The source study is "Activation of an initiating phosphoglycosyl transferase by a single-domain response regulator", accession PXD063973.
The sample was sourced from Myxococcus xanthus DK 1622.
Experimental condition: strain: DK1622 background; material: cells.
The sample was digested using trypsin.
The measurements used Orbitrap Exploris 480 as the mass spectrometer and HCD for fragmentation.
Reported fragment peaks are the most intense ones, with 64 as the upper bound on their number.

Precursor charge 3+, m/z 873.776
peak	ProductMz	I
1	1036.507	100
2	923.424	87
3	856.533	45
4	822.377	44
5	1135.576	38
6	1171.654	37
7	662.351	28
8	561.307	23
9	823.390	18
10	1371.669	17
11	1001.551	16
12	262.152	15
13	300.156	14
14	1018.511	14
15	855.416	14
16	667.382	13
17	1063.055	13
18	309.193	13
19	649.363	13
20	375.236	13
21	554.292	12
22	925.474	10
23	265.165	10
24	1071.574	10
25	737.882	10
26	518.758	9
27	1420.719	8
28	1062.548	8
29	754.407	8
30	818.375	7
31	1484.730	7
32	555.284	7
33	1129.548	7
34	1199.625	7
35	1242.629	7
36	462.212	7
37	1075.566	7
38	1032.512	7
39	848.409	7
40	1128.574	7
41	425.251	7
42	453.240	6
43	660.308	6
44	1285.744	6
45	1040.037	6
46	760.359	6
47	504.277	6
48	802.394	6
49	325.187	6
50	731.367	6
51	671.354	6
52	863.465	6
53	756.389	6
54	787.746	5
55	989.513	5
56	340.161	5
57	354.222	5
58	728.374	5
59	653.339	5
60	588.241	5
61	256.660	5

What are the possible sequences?
GANPLTLSGLSGMGDLVLTC(+57.02)TGELSR
Est. probability: 99%
Lower-ranked matches: none

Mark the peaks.
262.152 = y2, 375.236 = y3, 504.277 = y4, 561.307 = y5, 662.351 = y6, 822.377 = y7, 923.424 = y8, 462.212 = y8^2, 1036.507 = y9, 518.758 = y9^2, 1135.576 = y10, 1420.719 = y13, 848.409 = y16^2, 340.161 = b4, 453.240 = b5, 554.292 = b6, 667.382 = b7, 754.407 = b8, 1199.625 = b13, 1371.669 = b15, 1484.730 = b16, 1018.511 = y9-H2O, 649.363 = b7-H2O, 425.251 = a5, 300.156 = internal-GEL, 325.187 = internal-NPL

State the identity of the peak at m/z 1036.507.
The annotation at m/z 1036.507 is y9, which stands for the last 9 residues (LTCTGELSR), charge 1+.

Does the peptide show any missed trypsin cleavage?
The peptide contains none.

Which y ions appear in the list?
y2, y3, y4, y5, y6, y7, y8, y9, y10, y13 and y16.

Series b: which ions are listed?
b4, b5, b6, b7, b8, b13, b15 and b16.